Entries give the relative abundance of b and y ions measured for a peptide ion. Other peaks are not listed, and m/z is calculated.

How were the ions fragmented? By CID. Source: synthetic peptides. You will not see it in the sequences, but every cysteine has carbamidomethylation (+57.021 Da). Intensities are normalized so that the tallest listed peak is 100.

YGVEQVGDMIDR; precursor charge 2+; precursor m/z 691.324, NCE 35
```
221.092 ... 5 [b2+]
290.146 ... 6 [y2+]
320.160 ... 7 [b3+]
403.230 ... 11 [y3+]
449.203 ... 10 [b4+]
467.227 ... 3 [y8++]
531.748 ... 4 [y9++]
534.270 ... 21 [y4+]
577.262 ... 12 [b5+]
581.282 ... 6 [y10++]
609.793 ... 2 [y11++]
649.297 ... 17 [y5+]
676.330 ... 27 [b6+]
706.319 ... 100 [y6+]
733.352 ... 4 [b7+]
805.387 ... 46 [y7+]
848.378 ... 9 [b8+]
933.446 ... 32 [y8+]
979.419 ... 4 [b9+]
1062.488 ... 28 [y9+]
1092.503 ... 6 [b10+]
1161.557 ... 2 [y10+]
1207.530 ... 6 [b11+]
1218.578 ... 5 [y11+]
```

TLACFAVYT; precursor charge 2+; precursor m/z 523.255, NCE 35
```
215.139 ... 19 [b2+]
283.129 ... 81 [y2+]
382.197 ... 19 [y3+]
446.207 ... 19 [b4+]
453.234 ... 19 [y4+]
593.275 ... 12 [b5+]
600.303 ... 12 [y5+]
664.312 ... 38 [b6+]
763.381 ... 100 [b7+]
926.444 ... 56 [b8+]
```

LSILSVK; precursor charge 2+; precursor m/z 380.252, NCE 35
```
147.113 ... 2 [y1+]
201.123 ... 41 [b2+]
246.181 ... 2 [y2+]
280.194 ... 5 [y5++]
314.207 ... 4 [b3+]
333.213 ... 13 [y3+]
427.292 ... 4 [b4+]
446.297 ... 30 [y4+]
559.381 ... 100 [y5+]
646.413 ... 44 [y6+]
```

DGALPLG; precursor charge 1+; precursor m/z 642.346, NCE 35
```
244.093 ... 2 [b3+]
286.176 ... 100 [y3+]
357.177 ... 9 [b4+]
399.260 ... 5 [y4+]
454.230 ... 5 [b5+]
567.314 ... 26 [b6+]
```